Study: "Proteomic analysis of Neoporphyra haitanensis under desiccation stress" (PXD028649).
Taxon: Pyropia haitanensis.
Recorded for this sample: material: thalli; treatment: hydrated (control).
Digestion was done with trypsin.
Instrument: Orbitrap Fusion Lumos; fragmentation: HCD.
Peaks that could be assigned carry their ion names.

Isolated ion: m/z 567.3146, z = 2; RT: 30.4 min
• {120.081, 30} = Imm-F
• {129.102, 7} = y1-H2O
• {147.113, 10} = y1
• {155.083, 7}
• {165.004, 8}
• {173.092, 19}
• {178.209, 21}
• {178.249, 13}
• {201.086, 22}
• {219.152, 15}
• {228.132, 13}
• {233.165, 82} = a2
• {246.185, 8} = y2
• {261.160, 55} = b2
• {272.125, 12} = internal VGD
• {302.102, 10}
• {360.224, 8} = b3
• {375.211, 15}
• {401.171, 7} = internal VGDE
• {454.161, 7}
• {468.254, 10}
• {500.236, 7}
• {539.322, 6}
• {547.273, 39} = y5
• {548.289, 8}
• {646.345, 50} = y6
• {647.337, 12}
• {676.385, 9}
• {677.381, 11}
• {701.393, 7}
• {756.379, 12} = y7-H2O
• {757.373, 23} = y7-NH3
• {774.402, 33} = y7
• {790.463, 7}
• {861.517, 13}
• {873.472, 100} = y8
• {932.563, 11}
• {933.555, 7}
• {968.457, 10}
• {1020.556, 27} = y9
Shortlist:
  IFVQVGDEVK - 99%
Formula: C52H84N12O16
Monoisotopic mass: 1132.6128 Da
Explained intensity: 65%
Precursor neutral mass: 1132.615 Da
Stretches of unproven order: G6-E8